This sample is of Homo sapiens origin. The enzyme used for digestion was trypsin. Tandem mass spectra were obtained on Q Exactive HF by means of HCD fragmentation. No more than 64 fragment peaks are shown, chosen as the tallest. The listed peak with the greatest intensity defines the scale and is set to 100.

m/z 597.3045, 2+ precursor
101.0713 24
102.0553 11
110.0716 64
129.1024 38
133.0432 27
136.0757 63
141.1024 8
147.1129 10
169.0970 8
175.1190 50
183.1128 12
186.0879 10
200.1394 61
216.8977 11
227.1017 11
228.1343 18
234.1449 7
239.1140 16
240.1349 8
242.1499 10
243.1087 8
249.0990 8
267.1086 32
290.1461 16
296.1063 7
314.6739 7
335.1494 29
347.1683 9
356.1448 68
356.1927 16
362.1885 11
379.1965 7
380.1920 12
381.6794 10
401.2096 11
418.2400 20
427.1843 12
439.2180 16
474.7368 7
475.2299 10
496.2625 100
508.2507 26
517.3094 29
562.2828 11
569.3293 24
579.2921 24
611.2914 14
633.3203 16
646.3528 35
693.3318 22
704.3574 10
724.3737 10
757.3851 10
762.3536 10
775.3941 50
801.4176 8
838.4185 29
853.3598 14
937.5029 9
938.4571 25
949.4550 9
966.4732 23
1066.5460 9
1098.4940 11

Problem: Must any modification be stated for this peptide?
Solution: Modifications to report: none.

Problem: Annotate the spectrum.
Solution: 496.2625 is y4, 110.0716 is Imm-H, 200.1394 is a2, 175.1190 is y1, 838.4185 is y7, 101.0713 is Imm-Q, 966.4732 is y8, 228.1343 is b2, 356.1927 is b3, 611.2914 is y5, 724.3737 is y6, 475.2299 is y8-NH3 2+, 949.4550 is y8-NH3, 474.7368 is y8-H2O 2+

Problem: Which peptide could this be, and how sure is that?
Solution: NLQNLDPSHR (near certain)
Probably mixed in: HELQANC[+57.0215]YEEVKDR (3+), giving 267.1086 is b2, 290.1461 is y2, 380.1920 is b3, 418.2400 is y3, 508.2507 is b4, 517.3094 is y4, 579.2921 is b5, 646.3528 is y5, 693.3318 is b6, 775.3941 is y6, 853.3598 is b7, 938.4571 is y7, 1098.4940 is y8